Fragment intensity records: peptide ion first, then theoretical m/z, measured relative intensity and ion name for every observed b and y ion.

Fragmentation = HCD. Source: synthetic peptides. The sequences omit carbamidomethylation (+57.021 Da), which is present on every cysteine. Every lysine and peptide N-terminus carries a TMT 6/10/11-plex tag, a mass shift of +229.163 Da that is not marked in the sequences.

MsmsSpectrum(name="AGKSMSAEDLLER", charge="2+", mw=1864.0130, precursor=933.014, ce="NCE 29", mz=[175.119, 301.207, 304.162, 417.246, 530.330, 546.318, 610.839, 645.357, 668.353, 715.487, 724.895, 754.403, 781.437, 782.914, 802.519, 845.436, 845.958, 1020.591, 1150.541, 1220.671, 1335.698, 1690.909], intensity=[84, 11, 5, 5, 100, 2, 3, 20, 19, 7, 15, 4, 13, 14, 2, 14, 25, 2, 6, 7, 29, 7], annotation=["y1", "b1", "y2", "y3", "y4", "b7++", "b8++", "y5", "b9++", "b3", "b10++", "y11++", "b11++", "y12++", "b4", "y7", "b12++", "b6", "y10", "b8", "b9", "b12"])

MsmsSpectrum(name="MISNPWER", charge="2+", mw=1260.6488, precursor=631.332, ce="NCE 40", mz=[175.119, 304.162, 361.211, 474.295, 490.241, 561.327, 587.294, 675.370, 701.337, 772.422, 788.369, 901.453, 958.502, 1087.544], intensity=[90, 7, 52, 29, 2, 28, 23, 100, 5, 7, 15, 17, 7, 7], annotation=["y1", "y2", "b1", "b2", "y3", "b3", "y4", "b4", "y5", "b5", "y6", "y7", "b6", "b7"])

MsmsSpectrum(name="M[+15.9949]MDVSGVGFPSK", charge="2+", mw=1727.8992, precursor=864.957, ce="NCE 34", mz=[376.276, 377.206, 460.774, 463.308, 508.246, 560.361, 623.273, 707.429, 722.341, 764.450, 809.373, 863.519, 920.540, 965.463, 1007.572, 1022.485, 1106.641, 1169.553, 1221.668, 1352.708], intensity=[24, 8, 5, 4, 5, 100, 27, 12, 8, 44, 5, 11, 21, 12, 27, 7, 33, 12, 5, 3], annotation=["y1", "b1", "y7++", "y2", "b2", "y3", "b3", "y4", "b4", "y5", "b5", "y6", "y7", "b7", "y8", "b8", "y9", "b9", "y10", "y11"])

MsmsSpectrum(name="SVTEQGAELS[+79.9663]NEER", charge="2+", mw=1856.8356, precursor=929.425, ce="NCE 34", mz=[175.119, 304.162, 317.202, 416.271, 517.318, 547.247, 646.361, 774.419, 831.441, 902.478, 1031.521, 1144.605], intensity=[100, 80, 63, 55, 23, 19, 71, 36, 62, 45, 53, 17], annotation=["y1", "y2", "b1", "b2", "b3", "y4", "b4", "b5", "b6", "b7", "b8", "b9"])

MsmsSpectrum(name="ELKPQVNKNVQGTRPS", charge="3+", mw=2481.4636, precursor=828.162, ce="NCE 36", mz=[203.103, 359.213, 415.281, 460.251, 472.297, 517.273, 527.837, 577.371, 608.354, 645.331, 665.375, 714.910, 744.400, 778.939, 813.021, 827.465, 829.555, 858.443, 870.043, 919.577, 983.606, 1006.094, 1012.117, 1062.641, 1153.734, 1215.701, 1329.744, 1653.923], intensity=[14, 23, 16, 2, 12, 13, 14, 8, 5, 12, 8, 4, 8, 3, 6, 100, 33, 10, 14, 8, 14, 15, 5, 30, 6, 6, 12, 14], annotation=["y2", "b1", "b3++", "y4", "b2", "y5", "b5++", "b6++", "y9++", "y6", "y10++", "y11++", "y7", "y12++", "b8++", "y13++", "b3", "y8", "b9++", "b10++", "b11++", "y14++", "b12++", "b13++", "b6", "y9", "y10", "y13"])

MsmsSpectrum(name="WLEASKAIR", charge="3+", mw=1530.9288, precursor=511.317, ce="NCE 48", mz=[175.119, 288.203, 358.753, 359.240, 402.269, 416.250, 437.787, 502.309, 529.334, 558.851, 587.355, 622.874, 658.376, 679.416, 729.413, 803.530, 816.445, 874.567, 1003.610, 1116.694], intensity=[100, 9, 2, 10, 2, 58, 12, 4, 38, 10, 30, 3, 36, 3, 13, 4, 7, 7, 7, 8], annotation=["y1", "y2", "y4++", "y3", "y5++", "b1", "y6++", "y7++", "b2", "y8++", "b6++", "b7++", "b3", "b8++", "b4", "y5", "b5", "y6", "y7", "y8"])

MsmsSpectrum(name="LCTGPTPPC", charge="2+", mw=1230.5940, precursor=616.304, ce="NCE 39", mz=[179.048, 276.101, 343.254, 373.154, 503.285, 571.254, 604.333, 661.354, 758.407, 859.455], intensity=[21, 96, 18, 100, 19, 3, 18, 48, 7, 27], annotation=["y1", "y2", "b1", "y3", "b2", "y5", "b3", "b4", "b5", "b6"])

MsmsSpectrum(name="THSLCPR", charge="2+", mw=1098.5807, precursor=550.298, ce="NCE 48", mz=[175.119, 272.172, 331.218, 468.277, 555.309, 668.393, 769.377], intensity=[69, 88, 64, 74, 100, 35, 26], annotation=["y1", "y2", "b1", "b2", "b3", "b4", "y6"])

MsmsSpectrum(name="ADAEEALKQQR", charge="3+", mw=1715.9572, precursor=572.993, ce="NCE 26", mz=[175.119, 301.207, 303.178, 394.751, 416.234, 431.236, 451.293, 486.811, 551.333, 615.854, 616.314, 643.871, 651.372, 707.901, 708.886, 745.357, 771.930, 816.394], intensity=[31, 5, 4, 3, 54, 3, 2, 95, 69, 3, 37, 46, 100, 24, 18, 46, 63, 14], annotation=["y1", "b1", "y2", "y4++", "b2", "y3", "y5++", "y6++", "y7++", "y8++", "b4", "b8++", "y9++", "b9++", "y10++", "b5", "b10++", "b6"])

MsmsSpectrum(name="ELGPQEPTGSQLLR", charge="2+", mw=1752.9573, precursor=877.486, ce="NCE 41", mz=[175.119, 288.203, 359.213, 401.287, 472.297, 529.318, 616.378, 626.371, 673.399, 754.430, 774.447, 871.500, 883.472, 1000.542, 1081.573, 1128.601, 1138.594, 1225.626, 1282.675, 1353.685, 1395.759, 1579.853], intensity=[41, 6, 100, 5, 33, 38, 4, 3, 7, 21, 3, 48, 31, 6, 1, 2, 2, 11, 14, 1, 9, 3], annotation=["y1", "y2", "b1", "y3", "b2", "b3", "y5", "b4", "y6", "b5", "y7", "y8", "b6", "y9", "b8", "y10", "b9", "b10", "y12", "b11", "y13", "b13"])

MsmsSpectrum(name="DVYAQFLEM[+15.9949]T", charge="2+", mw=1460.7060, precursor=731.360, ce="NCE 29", mz=[267.101, 345.197, 396.144, 444.266, 509.228, 607.329, 678.366, 806.425, 953.493, 1066.577, 1195.620], intensity=[48, 7, 12, 10, 6, 21, 24, 100, 85, 41, 40], annotation=["y2", "b1", "y3", "b2", "y4", "b3", "b4", "b5", "b6", "b7", "b8"])